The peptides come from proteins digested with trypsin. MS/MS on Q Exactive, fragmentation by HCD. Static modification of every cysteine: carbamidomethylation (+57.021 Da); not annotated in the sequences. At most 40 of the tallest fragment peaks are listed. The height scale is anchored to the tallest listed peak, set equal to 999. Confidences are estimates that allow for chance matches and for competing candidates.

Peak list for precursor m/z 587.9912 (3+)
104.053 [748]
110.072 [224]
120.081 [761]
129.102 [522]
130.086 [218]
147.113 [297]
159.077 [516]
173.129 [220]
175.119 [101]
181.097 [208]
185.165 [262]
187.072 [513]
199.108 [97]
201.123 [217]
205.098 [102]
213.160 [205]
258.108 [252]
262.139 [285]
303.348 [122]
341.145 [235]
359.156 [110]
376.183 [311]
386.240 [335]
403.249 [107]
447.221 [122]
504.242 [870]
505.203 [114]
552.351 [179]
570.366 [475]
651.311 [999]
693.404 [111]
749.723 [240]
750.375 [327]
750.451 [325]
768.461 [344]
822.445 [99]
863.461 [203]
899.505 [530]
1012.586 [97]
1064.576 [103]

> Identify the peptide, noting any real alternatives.
KQLTVPTMLVFGANDK, probability 0.99

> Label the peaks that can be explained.
104.053,immonium M
120.081,immonium F
129.102,y1-H2O
130.086,y1-NH3
147.113,y1
173.129,internal TV-CO
181.097,internal PT-H2O
185.165,internal LV-CO
199.108,internal PT
201.123,internal TV
205.098,internal FG
213.160,internal LV
262.139,y2
359.156,y3-NH3
376.183,y3
447.221,y4
504.242,y5
552.351,b5-H2O
570.366,b5
651.311,y6
750.375,y7
750.451,b7-H2O
768.461,b7
863.461,y8
899.505,b8
1012.586,b9